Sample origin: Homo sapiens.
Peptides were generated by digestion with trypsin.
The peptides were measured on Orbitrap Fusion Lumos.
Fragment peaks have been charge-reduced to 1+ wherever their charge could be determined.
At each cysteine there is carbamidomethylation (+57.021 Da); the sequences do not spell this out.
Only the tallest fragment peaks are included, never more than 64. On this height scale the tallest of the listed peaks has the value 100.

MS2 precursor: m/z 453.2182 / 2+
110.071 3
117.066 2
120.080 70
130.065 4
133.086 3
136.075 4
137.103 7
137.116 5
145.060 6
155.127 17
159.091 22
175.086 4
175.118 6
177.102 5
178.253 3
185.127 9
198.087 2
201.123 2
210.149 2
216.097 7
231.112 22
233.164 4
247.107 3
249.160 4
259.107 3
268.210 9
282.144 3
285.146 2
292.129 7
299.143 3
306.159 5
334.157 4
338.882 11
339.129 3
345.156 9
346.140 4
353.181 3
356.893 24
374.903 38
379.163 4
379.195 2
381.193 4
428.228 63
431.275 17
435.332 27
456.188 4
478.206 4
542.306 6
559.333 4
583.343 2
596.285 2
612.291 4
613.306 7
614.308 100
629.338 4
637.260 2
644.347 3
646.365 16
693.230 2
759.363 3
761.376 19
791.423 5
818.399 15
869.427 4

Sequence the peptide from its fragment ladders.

The precursor ion (m/z 453.2182, charge 2+) has a neutral mass of 904.422 Da.

Reading from the C-terminal end, the y series starts at water plus a proton (19.018):
y1 185.127: +166.109 = R(+10.01)
y3 428.228: +243.101 = a gap, perhaps D + Q, or E + N, or G + W
y4 614.308: +186.080 = W
y5 761.376: +147.068 = F
y6 818.399: +57.023 = G
The last y ion falls 87.03 short of MH+, which corresponds to S

b series, N-terminal end first, starting from the mass of a proton (1.007):
b2 145.060: +144.053 = a gap, perhaps G + S
b3 292.129: +147.069 = F
b4 478.206: +186.077 = W
Going from the last b ion to the whole peptide (MH+ minus water): 409.21 = a gap, not read here

That gives SGFW<gap 243.101>R[+10.0083]; these steps do not settle the rest.

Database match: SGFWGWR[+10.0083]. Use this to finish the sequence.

GW weighs 243.101, for the gap of 243.101.
The whole peptide comes to 904.422 Da, against 904.422 measured.

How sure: 95%
Annotated peaks: 117.07 [a2], 120.08 [immonium F], 145.06 [b2], 159.09 [immonium W], 185.13 [y1], 292.13 [b3], 299.14 [y4-NH3++], 306.16 [int FW-CO], 334.16 [int FW], 381.19 [y5++], 428.23 [y3], 478.21 [b4], 614.31 [y4], 761.38 [y5], 818.40 [y6]